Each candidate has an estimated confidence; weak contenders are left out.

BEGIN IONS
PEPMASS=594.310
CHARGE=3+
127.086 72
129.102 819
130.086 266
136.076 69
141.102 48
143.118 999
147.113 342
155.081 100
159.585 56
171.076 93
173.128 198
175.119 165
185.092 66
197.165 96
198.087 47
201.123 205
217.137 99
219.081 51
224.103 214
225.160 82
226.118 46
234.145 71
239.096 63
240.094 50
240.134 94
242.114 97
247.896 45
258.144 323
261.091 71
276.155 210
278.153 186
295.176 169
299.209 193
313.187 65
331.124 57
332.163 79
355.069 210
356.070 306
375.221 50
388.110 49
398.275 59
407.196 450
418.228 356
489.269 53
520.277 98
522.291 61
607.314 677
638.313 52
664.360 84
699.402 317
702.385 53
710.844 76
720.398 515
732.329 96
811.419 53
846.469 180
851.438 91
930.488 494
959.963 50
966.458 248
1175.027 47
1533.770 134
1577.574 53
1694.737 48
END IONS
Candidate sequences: {"(+57.02)-IKVTTSQDMLSIMEK": "about even", "IK(+57.02)VTTSQDMLSIMEK": "less likely"}
Too few site-determining ions to place the modification firmly.
Precursor neutral mass: 1779.908 Da
Fragment annotation (top candidate): 129.102 = y_1-H2O | 130.086 = y_1-NH3 | 141.102 = b_2-H2O^2 | 143.118 = a_1 | 147.113 = y_1 | 173.128 = VT-CO internal | 201.123 = VT internal | 258.144 = y_2-H2O | 261.091 = ME internal | 276.155 = y_2 | 299.209 = b_2 | 331.124 = SQD internal | 332.163 = MLS internal | 398.275 = b_3 | 407.196 = y_3 | 520.277 = y_4 | 607.314 = y_5 | 702.385 = y_6-H2O | 720.398 = y_6 | 851.438 = y_7 | 930.488 = b_8 | 966.458 = y_8

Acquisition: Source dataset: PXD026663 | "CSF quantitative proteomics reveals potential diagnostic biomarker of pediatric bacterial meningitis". The sample was obtained from Homo sapiens. Proteins were subjected to digestion with trypsin. Recorded on Q Exactive. These are deconvoluted peaks, so an ion of higher charge, the precursor included, can appear at its 1+ m/z.